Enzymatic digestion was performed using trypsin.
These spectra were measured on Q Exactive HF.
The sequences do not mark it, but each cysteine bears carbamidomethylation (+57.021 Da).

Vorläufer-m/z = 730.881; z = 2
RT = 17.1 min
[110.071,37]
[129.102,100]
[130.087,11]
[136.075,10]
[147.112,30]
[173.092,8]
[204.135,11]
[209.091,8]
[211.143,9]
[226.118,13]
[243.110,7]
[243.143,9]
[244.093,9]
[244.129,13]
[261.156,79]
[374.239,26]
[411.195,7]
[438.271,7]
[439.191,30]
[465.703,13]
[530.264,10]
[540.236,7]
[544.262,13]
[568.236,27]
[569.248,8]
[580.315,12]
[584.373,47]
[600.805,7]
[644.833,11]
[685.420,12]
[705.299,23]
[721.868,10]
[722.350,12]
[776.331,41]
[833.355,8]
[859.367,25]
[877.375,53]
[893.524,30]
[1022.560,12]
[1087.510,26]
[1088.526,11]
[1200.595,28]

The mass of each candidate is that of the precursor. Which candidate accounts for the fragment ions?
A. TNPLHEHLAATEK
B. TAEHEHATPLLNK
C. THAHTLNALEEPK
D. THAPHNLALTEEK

B, i.e. TAEHEHATPLLNK. b and y ions matched in the spectrum: 1 for A, 19 for B, 1 for C and 2 for D.

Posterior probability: 0.99
Matched peaks: 110.071: H immonium | 129.102: y1-H2O | 130.087: y1-NH3 | 147.112: y1 | 173.092: b2 | 211.143: internal PL | 243.143: y2-H2O | 244.129: y2-NH3 | 261.156: y2 | 374.239: y3 | 411.195: a4 | 438.271: internal PLLN | 439.191: b4 | 544.262: b10^2 | 568.236: b5 | 580.315: y10^2 | 584.373: y5 | 600.805: b11^2 | 644.833: y11^2 | 685.420: y6 | 705.299: b6 | 721.868: parent-H2O^2 | 776.331: b7 | 859.367: b8-H2O | 877.375: b8 | 893.524: y8 | 1022.560: y9 | 1087.510: b10 | 1200.595: b11